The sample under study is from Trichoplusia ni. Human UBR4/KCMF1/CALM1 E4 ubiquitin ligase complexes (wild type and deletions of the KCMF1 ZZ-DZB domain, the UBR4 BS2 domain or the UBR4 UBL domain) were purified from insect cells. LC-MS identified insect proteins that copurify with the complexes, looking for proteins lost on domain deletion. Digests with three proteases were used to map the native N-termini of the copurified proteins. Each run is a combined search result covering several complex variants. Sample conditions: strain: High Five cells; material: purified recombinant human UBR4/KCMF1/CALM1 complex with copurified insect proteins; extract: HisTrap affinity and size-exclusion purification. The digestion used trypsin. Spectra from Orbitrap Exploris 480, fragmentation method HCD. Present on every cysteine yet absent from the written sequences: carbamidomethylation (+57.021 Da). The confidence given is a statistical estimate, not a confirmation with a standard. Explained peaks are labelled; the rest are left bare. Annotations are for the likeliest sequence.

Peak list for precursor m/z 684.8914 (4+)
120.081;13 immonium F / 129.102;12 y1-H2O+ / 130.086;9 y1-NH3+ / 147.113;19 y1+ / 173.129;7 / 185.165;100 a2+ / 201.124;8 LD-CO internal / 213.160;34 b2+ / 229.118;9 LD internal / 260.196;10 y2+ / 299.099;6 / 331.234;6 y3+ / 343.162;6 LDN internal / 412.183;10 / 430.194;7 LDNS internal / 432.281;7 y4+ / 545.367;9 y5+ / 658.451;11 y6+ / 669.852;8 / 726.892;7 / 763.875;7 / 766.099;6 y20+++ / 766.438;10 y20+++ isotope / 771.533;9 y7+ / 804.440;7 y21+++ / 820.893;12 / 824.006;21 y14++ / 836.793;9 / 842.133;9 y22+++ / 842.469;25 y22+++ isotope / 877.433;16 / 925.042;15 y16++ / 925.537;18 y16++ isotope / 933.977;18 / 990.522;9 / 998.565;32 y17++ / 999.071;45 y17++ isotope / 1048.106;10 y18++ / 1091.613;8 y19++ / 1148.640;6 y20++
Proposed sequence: IVLDNSVFSDHRNLQNLLILTAIK (confidence 0.99)
PTMs: none
Monoisotopic mass: 2735.5334 Da
Precursor error: +1.1 ppm
Explained intensity: 82%
Backbone bonds with an ion: 15 of 23
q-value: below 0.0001
Protein: Clathrin heavy chain (LOC113493842, A0A7E5VH70)
Protein positions: 1018-1041
Measured neutral mass: 2735.536 Da